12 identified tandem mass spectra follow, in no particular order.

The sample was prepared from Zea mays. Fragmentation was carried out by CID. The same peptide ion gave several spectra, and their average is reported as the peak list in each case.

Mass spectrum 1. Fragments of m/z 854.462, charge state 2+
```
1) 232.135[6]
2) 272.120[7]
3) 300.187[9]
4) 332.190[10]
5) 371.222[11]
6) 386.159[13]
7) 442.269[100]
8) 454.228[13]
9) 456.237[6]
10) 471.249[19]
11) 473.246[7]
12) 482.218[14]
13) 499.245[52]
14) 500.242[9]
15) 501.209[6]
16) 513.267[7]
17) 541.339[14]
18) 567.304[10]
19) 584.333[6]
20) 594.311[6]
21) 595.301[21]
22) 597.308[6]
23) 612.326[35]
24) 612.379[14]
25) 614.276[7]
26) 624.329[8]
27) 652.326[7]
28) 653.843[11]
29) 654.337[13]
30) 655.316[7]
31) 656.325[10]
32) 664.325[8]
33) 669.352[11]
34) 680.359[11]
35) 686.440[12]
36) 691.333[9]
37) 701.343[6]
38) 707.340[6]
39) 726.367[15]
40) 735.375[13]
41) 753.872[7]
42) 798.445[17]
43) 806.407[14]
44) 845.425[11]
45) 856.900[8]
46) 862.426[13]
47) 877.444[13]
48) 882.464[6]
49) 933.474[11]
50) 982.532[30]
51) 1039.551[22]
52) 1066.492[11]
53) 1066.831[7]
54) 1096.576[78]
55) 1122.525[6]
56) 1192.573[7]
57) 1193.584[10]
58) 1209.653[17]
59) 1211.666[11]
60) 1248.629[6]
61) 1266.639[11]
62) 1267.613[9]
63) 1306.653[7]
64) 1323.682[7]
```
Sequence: DGVNLLGGPSWAVPLGR
Certainty: 0.99
Order not shown by the fragments: D1-V3, P9-S10, P14-L15, G16-R17
Fragment matches:
232.14 → y2
442.27 → y4
541.34 → y5
612.38 → y6
798.45 → y7
982.53 → y9
1039.55 → y10
1096.58 → y11
1209.65 → y12
272.12 → b3
386.16 → b4
499.25 → b5
612.33 → b6
669.35 → b7
726.37 → b8
1266.64 → b13
482.22 → b5-NH3
594.31 → b6-H2O
595.30 → b6-NH3
652.33 → b7-NH3
806.41 → b9-NH3
1248.63 → b13-H2O
471.25 → a5
584.33 → a6
845.43 → p-H2O++
500.24 → b5 13C

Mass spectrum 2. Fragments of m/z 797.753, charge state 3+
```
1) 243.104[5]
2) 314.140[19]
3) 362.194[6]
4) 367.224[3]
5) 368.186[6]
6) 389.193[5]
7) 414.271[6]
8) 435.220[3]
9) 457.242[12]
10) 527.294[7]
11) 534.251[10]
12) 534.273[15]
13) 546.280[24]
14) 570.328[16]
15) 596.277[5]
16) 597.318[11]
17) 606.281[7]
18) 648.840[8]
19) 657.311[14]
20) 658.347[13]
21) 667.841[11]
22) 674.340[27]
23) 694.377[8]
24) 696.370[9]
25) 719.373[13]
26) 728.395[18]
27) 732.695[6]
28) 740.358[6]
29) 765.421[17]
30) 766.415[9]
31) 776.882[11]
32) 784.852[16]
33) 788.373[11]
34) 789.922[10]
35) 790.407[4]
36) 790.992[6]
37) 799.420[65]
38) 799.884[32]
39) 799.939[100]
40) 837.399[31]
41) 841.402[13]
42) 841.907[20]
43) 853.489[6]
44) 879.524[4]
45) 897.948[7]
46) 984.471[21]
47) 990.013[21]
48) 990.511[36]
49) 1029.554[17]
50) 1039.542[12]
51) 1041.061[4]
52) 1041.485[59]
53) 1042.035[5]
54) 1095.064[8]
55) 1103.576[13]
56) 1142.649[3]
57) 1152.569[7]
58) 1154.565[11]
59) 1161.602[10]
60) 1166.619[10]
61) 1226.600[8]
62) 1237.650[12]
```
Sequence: ANQVALLHYGVAIGFYQGDNLK
Certainty: 0.99
Order not shown by the fragments: A1-N2, A5-L6, H8-G10, G18-K22
Fragment matches:
546.28 → y5
674.34 → y6
837.40 → y7
984.47 → y8
1041.49 → y9
1154.57 → y10
841.40 → y15++
897.95 → y16++
990.01 → y18++
1039.54 → y19++
1103.58 → y20++
314.14 → b3
597.32 → b6
534.27 → b10++
1166.62 → b11
1237.65 → b12
657.31 → y6-NH3
1095.06 → y20-NH3++
527.29 → internal-LLHY
841.91 → y15++ 13C
990.51 → y18++ 13C

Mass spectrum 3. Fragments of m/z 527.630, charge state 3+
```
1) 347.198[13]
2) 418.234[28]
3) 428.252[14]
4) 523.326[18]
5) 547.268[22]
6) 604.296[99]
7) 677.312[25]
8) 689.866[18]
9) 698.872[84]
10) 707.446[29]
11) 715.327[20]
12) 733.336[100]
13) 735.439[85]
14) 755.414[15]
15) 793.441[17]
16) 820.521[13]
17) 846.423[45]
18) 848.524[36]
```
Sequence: ALSRPPILEGEATAR
Certainty: 0.99
Order not shown by the fragments: S3-R4, P5-I7, T13-R15
Fragment matches:
347.20 → y3
418.23 → y4
547.27 → y5
604.30 → y6
733.34 → y7
846.42 → y8
698.87 → y13++
755.41 → y14++
428.25 → b4
735.44 → b7
848.52 → b8
715.33 → y7-H2O
689.87 → y13-H2O++
707.45 → a7
820.52 → a8

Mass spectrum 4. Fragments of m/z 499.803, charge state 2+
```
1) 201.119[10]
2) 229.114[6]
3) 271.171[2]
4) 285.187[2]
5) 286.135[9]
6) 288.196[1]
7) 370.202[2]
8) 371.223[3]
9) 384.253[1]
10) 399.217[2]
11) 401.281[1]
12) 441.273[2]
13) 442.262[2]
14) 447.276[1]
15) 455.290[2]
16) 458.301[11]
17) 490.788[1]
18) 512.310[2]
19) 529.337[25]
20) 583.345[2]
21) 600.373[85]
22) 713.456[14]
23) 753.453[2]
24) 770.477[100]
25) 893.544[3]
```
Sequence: DIGIAAGLIR
Certainty: 0.99
Order not shown by the fragments: D1-I2, I9-R10
Fragment matches:
288.20 → y2
401.28 → y3
458.30 → y4
529.34 → y5
600.37 → y6
713.46 → y7
770.48 → y8
229.11 → b2
286.14 → b3
399.22 → b4
271.17 → y2-NH3
384.25 → y3-NH3
441.27 → y4-NH3
512.31 → y5-NH3
583.35 → y6-NH3
753.45 → y8-NH3
201.12 → a2
371.22 → a4
490.79 → p-H2O++

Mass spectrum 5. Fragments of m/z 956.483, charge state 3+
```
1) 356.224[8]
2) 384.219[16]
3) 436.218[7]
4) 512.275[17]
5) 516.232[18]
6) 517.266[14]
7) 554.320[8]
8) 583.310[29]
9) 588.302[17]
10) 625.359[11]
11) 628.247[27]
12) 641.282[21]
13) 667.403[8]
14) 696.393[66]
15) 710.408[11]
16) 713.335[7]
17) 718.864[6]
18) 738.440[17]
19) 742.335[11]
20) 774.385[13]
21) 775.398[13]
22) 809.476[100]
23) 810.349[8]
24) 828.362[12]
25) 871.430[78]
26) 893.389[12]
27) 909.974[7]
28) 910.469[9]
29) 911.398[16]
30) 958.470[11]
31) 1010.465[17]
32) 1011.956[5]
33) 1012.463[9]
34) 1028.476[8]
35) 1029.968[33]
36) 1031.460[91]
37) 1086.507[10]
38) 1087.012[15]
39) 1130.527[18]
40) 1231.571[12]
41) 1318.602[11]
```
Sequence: AAAAVQALLPESAGGELSTVC[Carbamidomethyl]PWADQVR
Certainty: 0.90
Order not shown by the fragments: A1-V5, P10-L17, D25-R28
Fragment matches:
517.27 → y4
588.30 → y5
774.39 → y6
871.43 → y7
436.22 → y7++
1031.46 → y8
516.23 → y8++
1130.53 → y9
1231.57 → y10
1318.60 → y11
1029.97 → y19++
1086.51 → y20++
384.22 → b5
512.28 → b6
583.31 → b7
696.39 → b8
809.48 → b9
356.22 → a5
775.40 → y6 13C
1087.01 → y20++ 13C

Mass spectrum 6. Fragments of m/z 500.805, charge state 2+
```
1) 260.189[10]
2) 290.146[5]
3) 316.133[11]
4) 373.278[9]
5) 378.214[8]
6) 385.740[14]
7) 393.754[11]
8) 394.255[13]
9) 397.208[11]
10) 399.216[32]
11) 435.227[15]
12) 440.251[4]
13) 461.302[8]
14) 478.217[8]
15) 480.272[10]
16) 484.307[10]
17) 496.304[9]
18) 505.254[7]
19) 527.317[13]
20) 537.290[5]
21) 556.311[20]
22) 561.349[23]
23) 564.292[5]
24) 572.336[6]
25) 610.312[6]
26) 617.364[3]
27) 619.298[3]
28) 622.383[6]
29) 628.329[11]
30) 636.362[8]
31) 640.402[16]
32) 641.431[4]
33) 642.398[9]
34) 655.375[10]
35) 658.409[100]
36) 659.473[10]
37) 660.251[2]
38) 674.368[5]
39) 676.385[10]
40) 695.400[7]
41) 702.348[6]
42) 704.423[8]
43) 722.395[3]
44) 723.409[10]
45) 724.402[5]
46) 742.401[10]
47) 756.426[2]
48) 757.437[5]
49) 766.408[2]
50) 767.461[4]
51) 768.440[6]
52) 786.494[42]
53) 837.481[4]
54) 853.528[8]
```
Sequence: DVKPTSLLK
Certainty: 0.99
Order not shown by the fragments: D1-V2, T5-S6, L8-K9
Fragment matches:
260.19 → y2
373.28 → y3
561.35 → y5
658.41 → y6
786.49 → y7
393.75 → y7++
440.25 → b4
628.33 → b6
640.40 → y6-H2O
610.31 → b6-H2O
723.41 → b7-H2O
724.40 → b7-NH3
837.48 → b8-NH3
399.22 → internal-PTSL

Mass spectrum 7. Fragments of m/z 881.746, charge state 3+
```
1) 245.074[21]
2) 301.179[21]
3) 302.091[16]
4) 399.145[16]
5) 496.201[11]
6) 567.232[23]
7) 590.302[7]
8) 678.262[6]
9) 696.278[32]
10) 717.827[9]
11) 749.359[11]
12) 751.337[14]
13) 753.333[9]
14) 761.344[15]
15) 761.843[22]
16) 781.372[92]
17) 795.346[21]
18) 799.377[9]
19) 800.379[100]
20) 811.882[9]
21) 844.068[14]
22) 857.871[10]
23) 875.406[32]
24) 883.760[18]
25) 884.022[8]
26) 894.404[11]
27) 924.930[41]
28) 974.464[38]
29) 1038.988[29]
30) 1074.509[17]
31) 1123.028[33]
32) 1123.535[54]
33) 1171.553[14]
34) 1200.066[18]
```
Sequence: DEGPPAEVVEVSTFVHAC[Carbamidomethyl]EGDAVTK
Certainty: 0.90
Order not shown by the fragments: D1-E2, E10-V11, T13-E19, G20-K25
Fragment matches:
590.30 → y6
717.83 → y13++
761.34 → y14++
875.41 → y16++
924.93 → y17++
974.46 → y18++
1038.99 → y19++
1074.51 → y20++
1123.03 → y21++
1171.55 → y22++
781.37 → y22+++
1200.07 → y23++
800.38 → y23+++
245.07 → b2
302.09 → b3
399.15 → b4
496.20 → b5
567.23 → b6
696.28 → b7
795.35 → b8
894.40 → b9
678.26 → b7-H2O
761.84 → y14++ 13C
1123.54 → y21++ 13C

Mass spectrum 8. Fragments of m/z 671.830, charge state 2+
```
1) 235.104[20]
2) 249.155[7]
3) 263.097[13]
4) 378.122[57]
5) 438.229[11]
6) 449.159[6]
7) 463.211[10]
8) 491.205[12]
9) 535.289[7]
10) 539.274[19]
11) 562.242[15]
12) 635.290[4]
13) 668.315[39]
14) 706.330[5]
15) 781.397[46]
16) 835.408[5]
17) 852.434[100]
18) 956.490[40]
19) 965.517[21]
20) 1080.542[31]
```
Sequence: DFDIAIETYQK
Certainty: 0.99
Order not shown by the fragments: D1-F2, Y9-K11
Fragment matches:
438.23 → y3
539.27 → y4
668.32 → y5
781.40 → y6
852.43 → y7
965.52 → y8
1080.54 → y9
263.10 → b2
378.12 → b3
491.21 → b4
562.24 → b5
835.41 → y7-NH3
235.10 → a2
463.21 → a4

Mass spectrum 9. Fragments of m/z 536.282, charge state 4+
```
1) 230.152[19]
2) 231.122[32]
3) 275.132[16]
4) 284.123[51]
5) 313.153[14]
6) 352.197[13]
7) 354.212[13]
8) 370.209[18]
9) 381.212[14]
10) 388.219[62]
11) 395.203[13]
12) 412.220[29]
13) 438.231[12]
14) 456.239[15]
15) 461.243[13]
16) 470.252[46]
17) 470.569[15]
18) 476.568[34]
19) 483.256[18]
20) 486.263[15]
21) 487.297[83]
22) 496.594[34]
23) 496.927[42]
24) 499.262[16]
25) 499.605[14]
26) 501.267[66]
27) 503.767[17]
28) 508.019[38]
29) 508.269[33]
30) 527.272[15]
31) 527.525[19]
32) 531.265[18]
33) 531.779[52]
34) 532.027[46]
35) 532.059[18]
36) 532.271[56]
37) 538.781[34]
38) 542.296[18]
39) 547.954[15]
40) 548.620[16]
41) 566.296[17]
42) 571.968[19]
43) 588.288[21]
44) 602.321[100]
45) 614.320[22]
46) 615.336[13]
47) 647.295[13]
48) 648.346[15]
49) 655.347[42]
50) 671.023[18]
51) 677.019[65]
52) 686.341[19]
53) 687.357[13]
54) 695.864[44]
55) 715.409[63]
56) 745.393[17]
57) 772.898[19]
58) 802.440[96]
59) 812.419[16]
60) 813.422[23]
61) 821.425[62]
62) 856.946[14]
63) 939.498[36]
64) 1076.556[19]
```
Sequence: [Acetyl]-ASTKAPGPGEKHHSIDAQLR
Certainty: 0.95
Order not shown by the fragments: G9-K11, A17-R20
Fragment matches:
487.30 → y4
602.32 → y5
715.41 → y6
802.44 → y7
939.50 → y8
470.25 → y8++
1076.56 → y9
538.78 → y9++
695.86 → y12++
496.59 → y13+++
772.90 → y14++
821.43 → y15++
547.95 → y15+++
856.95 → y16++
614.32 → y17+++
486.26 → y18++++
677.02 → y19+++
508.02 → y19++++
501.27 → b5
655.35 → b7
476.57 → b14+++
461.24 → y8-H2O++
687.36 → y12-NH3++
812.42 → y15-H2O++
284.12 → b3-H2O
412.22 → b4-H2O
483.26 → b5-H2O
531.78 → p-H2O++++
532.03 → p-NH3++++
230.15 → internal-TK
354.21 → internal-KAPG
388.22 → internal-STKA
395.20 → internal-EKH
566.30 → internal-PGPGEK
686.34 → internal-PGEKHH
496.93 → y13+++ 13C
508.27 → y19++++ 13C
532.27 → p-NH3++++ 13C

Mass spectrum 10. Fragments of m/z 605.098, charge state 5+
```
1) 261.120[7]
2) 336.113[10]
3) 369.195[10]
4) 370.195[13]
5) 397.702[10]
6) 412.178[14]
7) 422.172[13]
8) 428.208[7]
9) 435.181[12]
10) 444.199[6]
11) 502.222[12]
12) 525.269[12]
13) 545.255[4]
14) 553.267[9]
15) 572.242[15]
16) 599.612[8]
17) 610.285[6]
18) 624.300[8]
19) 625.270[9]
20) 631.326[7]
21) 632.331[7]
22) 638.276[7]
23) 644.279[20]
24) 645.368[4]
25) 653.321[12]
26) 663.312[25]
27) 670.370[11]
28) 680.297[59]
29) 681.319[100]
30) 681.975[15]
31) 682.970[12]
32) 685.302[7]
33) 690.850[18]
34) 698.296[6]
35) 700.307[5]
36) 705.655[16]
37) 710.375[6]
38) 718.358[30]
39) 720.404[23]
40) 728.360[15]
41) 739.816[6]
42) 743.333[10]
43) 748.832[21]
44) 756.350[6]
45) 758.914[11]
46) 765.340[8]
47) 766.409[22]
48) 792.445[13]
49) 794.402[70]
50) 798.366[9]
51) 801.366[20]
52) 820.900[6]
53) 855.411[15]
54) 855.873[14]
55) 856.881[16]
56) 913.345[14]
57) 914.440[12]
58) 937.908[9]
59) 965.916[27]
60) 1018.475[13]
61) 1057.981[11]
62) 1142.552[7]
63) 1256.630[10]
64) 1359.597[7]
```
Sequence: AHGSSLAGLIALGYDVHPDEYHSYVHGR
Certainty: 0.99
Order not shown by the fragments: A1-L6, P18-E20, Y24-V25, H26-R28
Fragment matches:
369.20 → y3
631.33 → y5
718.36 → y6
855.41 → y7
428.21 → y7++
1018.48 → y8
1359.60 → y11
680.30 → y11++
748.83 → y12++
798.37 → y13++
855.87 → y14++
625.27 → y15+++
965.92 → y16++
644.28 → y16+++
681.98 → y17+++
1057.98 → y18++
705.66 → y18+++
743.33 → y19+++
553.27 → b6
624.30 → b7
681.32 → b8
794.40 → b9
397.70 → b9++
739.82 → y12-H2O++
422.17 → b5-H2O
663.31 → b8-H2O
525.27 → a6
653.32 → a8
766.41 → a9
336.11 → internal-GYD
435.18 → internal-GYDV

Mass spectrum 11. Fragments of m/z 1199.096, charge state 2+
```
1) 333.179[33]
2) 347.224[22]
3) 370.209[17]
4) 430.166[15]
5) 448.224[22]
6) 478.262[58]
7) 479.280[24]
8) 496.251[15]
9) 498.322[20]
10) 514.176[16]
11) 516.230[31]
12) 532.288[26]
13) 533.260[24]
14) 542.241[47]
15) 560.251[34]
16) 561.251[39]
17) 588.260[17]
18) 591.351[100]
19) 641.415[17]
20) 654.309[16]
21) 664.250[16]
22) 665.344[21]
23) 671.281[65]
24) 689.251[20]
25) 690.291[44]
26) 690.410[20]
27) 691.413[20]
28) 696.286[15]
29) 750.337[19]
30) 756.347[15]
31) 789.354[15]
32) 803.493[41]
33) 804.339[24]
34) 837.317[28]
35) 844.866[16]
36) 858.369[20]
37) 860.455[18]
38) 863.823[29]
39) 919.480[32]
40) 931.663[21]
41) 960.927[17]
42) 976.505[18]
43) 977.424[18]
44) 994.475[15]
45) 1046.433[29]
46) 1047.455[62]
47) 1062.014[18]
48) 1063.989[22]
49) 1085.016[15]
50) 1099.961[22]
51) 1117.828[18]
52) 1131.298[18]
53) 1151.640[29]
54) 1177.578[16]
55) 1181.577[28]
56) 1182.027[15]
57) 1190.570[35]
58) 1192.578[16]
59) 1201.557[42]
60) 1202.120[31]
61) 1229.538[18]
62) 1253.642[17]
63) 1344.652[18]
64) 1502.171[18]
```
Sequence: DETTLESNGVAENSFLVIMLSK
Certainty: 0.90
Order not shown by the fragments: D1-L5, E6-V10, A11-E12, N13-F15, L20-K22
Fragment matches:
347.22 → y3
478.26 → y4
591.35 → y5
690.41 → y6
803.49 → y7
1151.64 → y10
919.48 → y17++
560.25 → b5
1046.43 → b10
542.24 → b5-H2O
671.28 → b6-H2O
1190.57 → p-NH3++

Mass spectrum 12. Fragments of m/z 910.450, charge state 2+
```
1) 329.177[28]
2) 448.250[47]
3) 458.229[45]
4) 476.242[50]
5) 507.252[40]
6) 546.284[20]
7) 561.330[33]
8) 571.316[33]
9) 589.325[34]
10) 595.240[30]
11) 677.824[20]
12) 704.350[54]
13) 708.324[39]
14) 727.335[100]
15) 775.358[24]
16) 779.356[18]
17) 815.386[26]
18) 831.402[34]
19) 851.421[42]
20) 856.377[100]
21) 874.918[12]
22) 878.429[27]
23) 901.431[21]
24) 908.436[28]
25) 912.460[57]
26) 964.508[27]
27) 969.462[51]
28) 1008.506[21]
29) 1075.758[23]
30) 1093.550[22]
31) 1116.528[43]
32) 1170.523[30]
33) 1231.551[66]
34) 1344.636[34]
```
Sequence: ASLGFLDFLEGYC[Carbamidomethyl]ISK
Certainty: 0.99
Order not shown by the fragments: L3-G4, G11-Y12, C13-K16
Fragment matches:
507.25 → y4
727.34 → y6
856.38 → y7
969.46 → y8
1116.53 → y9
1231.55 → y10
1344.64 → y11
831.40 → y14++
874.92 → y15++
329.18 → b4
476.24 → b5
589.33 → b6
704.35 → b7
851.42 → b8
964.51 → b9
1093.55 → b10
458.23 → b5-H2O
571.32 → b6-H2O
448.25 → a5
561.33 → a6
901.43 → p-H2O++